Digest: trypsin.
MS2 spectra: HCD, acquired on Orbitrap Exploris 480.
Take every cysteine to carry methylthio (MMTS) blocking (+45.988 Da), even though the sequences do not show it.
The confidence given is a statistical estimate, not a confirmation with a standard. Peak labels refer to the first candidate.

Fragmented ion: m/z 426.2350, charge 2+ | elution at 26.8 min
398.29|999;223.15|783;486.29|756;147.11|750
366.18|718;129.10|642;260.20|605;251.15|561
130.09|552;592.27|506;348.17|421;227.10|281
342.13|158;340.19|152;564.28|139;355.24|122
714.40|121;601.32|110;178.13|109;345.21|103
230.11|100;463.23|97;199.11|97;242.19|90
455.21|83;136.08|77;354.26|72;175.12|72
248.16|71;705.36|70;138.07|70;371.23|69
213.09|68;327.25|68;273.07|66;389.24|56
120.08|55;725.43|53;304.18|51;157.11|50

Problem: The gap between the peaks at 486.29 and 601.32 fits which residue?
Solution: The gap comes to 115.03. The residue that fits is aspartate (D), residue mass 115.03.

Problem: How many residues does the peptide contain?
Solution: It has 7 residues.

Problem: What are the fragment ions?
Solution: 223.15 a2, 486.29 y4, 147.11 y1, 366.18 b3, 129.10 y1-H2O, 260.20 y2, 251.15 b2, 130.09 y1-NH3, 592.27 b5, 348.17 b3-H2O, 227.10 PE internal, 342.13 DPE internal, 340.19 PEL internal, 564.28 a5, 714.40 y6, 601.32 y5, 463.23 b4, 199.11 PE-CO internal, 242.19 y2-H2O, 455.21 IDPE internal, 705.36 b6, 371.23 y3-H2O, 213.09 DP internal, 389.24 y3

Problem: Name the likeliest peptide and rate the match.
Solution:
#1 HIDPELK [99%]